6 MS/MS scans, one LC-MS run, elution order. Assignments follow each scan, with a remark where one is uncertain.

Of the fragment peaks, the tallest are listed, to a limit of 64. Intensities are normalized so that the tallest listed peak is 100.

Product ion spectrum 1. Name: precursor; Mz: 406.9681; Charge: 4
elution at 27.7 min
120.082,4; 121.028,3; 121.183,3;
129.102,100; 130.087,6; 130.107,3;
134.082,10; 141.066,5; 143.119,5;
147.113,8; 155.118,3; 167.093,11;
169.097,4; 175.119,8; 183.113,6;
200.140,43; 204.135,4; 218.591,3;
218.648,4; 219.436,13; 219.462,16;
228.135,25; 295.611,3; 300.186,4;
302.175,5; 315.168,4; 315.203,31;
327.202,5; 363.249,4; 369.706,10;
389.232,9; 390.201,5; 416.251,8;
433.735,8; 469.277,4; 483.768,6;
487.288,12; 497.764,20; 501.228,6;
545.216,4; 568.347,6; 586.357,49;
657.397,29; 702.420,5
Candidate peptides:
1. (cam)-VGRRPDQQLQGEGK	tentative, 60%
2. VGRRPD(cam)QQLQGEGK	speculative, 5%
Peak assignments for the first candidate: 147.11 y(1) | 204.14 y(2) | 167.09 y(3) 2+ | 390.20 y(4) | 369.71 b(6) 2+ | 433.74 b(7) 2+ | 497.76 b(8) 2+ | 130.09 y(1)-NH3 | 315.17 y(3)-H2O | 501.23 y(5)-NH3 | 129.10 a(1) | 130.11 a(1) M+1

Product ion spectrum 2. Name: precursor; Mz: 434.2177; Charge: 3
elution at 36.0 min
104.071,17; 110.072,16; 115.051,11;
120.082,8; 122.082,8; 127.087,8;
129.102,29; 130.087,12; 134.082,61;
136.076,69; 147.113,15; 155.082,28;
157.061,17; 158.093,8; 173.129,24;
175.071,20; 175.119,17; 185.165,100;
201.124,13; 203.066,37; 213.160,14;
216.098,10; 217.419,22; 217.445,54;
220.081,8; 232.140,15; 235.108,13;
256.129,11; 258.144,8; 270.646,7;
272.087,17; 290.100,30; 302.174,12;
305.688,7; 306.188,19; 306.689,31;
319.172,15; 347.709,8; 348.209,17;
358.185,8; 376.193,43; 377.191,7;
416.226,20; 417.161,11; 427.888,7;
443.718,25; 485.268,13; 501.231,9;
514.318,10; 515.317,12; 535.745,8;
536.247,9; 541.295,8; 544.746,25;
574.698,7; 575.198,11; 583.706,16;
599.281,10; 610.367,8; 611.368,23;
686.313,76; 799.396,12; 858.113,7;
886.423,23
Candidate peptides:
1. LVSDSLSEH(cam)EK	tentative, 60%
2. LVSDSLSE(cam)HEK	speculative, 10%
Peak assignments for the first candidate: 147.11 y(1) | 599.28 y(4) | 686.31 y(5) | 799.40 y(6) | 886.42 y(7) | 443.72 y(7) 2+ | 501.23 y(8) 2+ | 544.75 y(9) 2+ | 213.16 b(2) | 129.10 y(1)-H2O | 130.09 y(1)-NH3 | 258.14 y(2)-H2O | 535.75 y(9)-H2O 2+ | 185.17 a(2) | 272.09 int SDS-H2O | 290.10 int SDS | 110.07 imm(H) | 536.25 y(9)-H2O 2+ M+1

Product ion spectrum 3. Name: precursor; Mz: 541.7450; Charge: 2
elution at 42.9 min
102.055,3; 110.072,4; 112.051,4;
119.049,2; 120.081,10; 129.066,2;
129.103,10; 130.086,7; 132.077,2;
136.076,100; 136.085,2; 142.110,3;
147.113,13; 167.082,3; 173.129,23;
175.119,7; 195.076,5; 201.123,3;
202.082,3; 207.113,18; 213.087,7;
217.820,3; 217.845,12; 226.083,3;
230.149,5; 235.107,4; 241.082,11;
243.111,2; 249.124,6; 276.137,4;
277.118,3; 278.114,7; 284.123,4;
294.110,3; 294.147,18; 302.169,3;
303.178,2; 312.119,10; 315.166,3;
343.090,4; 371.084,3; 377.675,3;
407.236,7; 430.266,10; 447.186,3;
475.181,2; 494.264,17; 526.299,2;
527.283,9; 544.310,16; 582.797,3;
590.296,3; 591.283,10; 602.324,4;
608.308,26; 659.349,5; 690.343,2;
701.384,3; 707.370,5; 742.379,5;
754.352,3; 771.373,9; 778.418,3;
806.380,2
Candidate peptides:
1. EE(-h2o)AYNSLM(ox)K	tentative, 45%
2. E(-h2o)EAYNSLM(ox)K	tentative, 45%
Peak assignments for the first candidate: 147.11 y(1) | 294.15 y(2) | 407.24 y(3) | 494.26 y(4) | 608.31 y(5) | 771.37 y(6) | 241.08 b(2) | 312.12 b(3) | 475.18 b(4) | 129.10 y(1)-H2O | 130.09 y(1)-NH3 | 230.15 y(2)-CH4SO | 276.14 y(2)-H2O | 277.12 y(2)-NH3 | 430.27 y(4)-CH4SO | 544.31 y(5)-CH4SO | 590.30 y(5)-H2O | 591.28 y(5)-NH3 | 707.37 y(6)-CH4SO | 754.35 y(6)-NH3 | 377.68 y(6)-NH3 2+ | 294.11 b(3)-H2O | 102.06 a(1) | 213.09 a(2) | 284.12 a(3) | 447.19 a(4) | 173.13 int SL-CO | 201.12 int SL | 202.08 int NS | 207.11 int AY-CO | 235.11 int AY | 278.11 int YN | 315.17 int NSL | 136.08 imm(Y)

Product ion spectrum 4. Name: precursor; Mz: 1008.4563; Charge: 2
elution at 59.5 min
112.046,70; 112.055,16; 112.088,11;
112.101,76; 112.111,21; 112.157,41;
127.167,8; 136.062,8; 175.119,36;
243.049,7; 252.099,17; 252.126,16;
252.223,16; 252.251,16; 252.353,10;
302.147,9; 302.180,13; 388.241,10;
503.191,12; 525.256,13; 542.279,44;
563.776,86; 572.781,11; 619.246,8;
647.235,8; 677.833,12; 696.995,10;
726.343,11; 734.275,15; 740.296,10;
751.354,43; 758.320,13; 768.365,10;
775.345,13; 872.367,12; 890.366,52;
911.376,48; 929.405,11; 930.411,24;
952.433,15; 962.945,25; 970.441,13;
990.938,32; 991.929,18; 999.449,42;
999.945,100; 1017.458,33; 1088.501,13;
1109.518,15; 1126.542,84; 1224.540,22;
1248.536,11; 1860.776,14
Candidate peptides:
1. GVSGSC(cam)NIDVVC(cam)PEGD(-h2o)GRR	good, 85%
Peak assignments: 175.12 y(1) | 388.24 y(3) | 542.28 y(5) | 768.37 y(7) | 1126.54 y(10) | 563.78 y(10) 2+ | 677.83 y(12) 2+ | 930.41 y(17) 2+ | 775.35 b(8) | 890.37 b(9) | 1088.50 b(11) | 1248.54 b(12) | 525.26 y(5)-NH3 | 751.35 y(7)-NH3 | 911.38 y(8)-NH3 | 1109.52 y(10)-NH3 | 1224.54 y(11)-NH3 | 726.34 y(13)-NH3 2+ | 758.32 b(8)-NH3 | 872.37 b(9)-H2O | 999.45 parent-H2O 2+ | 999.95 parent-NH3 2+ | 503.19 int C(cam)NID | 112.09 imm(R-NH3)

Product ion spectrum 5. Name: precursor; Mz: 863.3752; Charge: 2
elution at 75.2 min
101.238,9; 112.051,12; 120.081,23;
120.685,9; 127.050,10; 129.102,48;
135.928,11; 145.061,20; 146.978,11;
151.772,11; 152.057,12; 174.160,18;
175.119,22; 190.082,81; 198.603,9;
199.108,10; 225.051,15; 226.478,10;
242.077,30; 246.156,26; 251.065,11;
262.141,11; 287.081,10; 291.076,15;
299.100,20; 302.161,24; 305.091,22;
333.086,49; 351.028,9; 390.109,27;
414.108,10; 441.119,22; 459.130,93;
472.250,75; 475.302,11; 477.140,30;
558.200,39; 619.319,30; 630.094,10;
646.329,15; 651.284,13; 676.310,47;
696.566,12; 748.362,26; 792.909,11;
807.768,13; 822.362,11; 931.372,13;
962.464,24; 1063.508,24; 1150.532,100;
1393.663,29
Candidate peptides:
1. (cam)-DC(cam)GSVSTVDEFPEAR	good, 85%
2. D(cam)C(cam)GSVSTVDEFPEAR	speculative, 5%
Peak assignments for the first candidate: 175.12 y(1) | 246.16 y(2) | 472.25 y(4) | 619.32 y(5) | 748.36 y(6) | 962.46 y(8) | 1063.51 y(9) | 1150.53 y(10) | 1393.66 y(13) | 333.09 b(2) | 390.11 b(3) | 477.14 b(4) | 459.13 b(4)-H2O | 558.20 b(5)-H2O | 145.06 a(1) | 305.09 a(2) | 120.08 imm(F)

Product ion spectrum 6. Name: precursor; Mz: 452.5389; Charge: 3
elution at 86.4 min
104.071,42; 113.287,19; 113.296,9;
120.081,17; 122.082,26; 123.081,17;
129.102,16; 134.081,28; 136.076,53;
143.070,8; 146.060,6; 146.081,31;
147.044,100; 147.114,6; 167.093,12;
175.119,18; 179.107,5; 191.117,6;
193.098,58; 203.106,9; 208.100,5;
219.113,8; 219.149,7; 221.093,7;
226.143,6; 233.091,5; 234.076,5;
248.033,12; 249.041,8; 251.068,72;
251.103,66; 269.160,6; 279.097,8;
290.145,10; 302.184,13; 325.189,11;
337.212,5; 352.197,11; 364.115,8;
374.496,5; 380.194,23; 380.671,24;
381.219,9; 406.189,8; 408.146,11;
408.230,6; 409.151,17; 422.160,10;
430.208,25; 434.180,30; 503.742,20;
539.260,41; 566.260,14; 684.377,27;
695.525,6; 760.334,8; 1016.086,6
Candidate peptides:
1. DYAFVH(cam)FEDR	fair, 75%
Peak assignments: 175.12 y(1) | 290.15 y(2) | 566.26 y(4) | 760.33 y(5) | 380.67 y(5) 2+ | 430.21 y(6) 2+ | 503.74 y(7) 2+ | 539.26 y(8) 2+ | 279.10 b(2) | 251.10 a(2) | 120.08 imm(F) | 136.08 imm(Y)

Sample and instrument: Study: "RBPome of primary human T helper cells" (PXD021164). Biological source: Homo sapiens. The study maps RNA-binding proteins (the RBPome) of primary T helper cells by UV crosslinking followed by oligo-dT RNA interactome capture and orthogonal organic phase separation. This human RNA interactome capture subset compares UV-crosslinked with non-crosslinked CD4+ T cell blasts cultured under TH0 conditions from separate donors, plus one induced regulatory T cell sample. The sample: material: induced regulatory CD4+ T cells; treatment: UV crosslinking; extract: oligo-dT RNA interactome capture eluate, RNase treated. Digestion of the proteins employed trypsin. Instrument used: Q Exactive HF. Fragmentation used: HCD.